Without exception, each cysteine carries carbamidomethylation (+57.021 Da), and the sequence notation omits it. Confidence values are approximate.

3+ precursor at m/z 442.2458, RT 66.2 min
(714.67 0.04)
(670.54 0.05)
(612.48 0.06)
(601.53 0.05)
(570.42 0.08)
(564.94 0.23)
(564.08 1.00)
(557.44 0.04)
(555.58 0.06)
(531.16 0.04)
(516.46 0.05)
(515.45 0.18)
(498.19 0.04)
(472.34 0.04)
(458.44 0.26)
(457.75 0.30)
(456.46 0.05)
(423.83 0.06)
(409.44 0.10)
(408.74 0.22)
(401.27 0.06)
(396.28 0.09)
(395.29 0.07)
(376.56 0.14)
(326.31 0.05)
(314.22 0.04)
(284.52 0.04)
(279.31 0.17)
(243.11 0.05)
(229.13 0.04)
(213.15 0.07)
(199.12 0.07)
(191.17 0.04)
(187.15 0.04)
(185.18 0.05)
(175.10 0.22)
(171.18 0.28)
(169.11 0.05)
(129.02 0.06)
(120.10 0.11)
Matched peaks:
a2	171.18
y1	175.10
b2	199.12
y4 2+	279.31
y2-NH3	314.22
y9 3+	376.56
y6 2+	401.27
y10 3+	408.74
y7 2+	457.75
y8 2+	515.45
y4	557.44
y9 2+	564.08
y10 2+	612.48
Call: TPPDLEDLLRR
Reliability: firm, 99%
Other candidates: none
PTMs: none
Precursor error: +0.7 ppm
Backbone bonds with an ion: 7 of 10

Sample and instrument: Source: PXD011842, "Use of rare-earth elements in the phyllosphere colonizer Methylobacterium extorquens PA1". This sample is of Methylorubrum extorquens PA1 origin. Experimental condition: strain: PA1; material: bacterial cells. The protease here was trypsin. Spectra from Orbitrap Fusion, fragmentation method HCD. Fragments were measured at unit resolution, so match them within 0.5 m/z.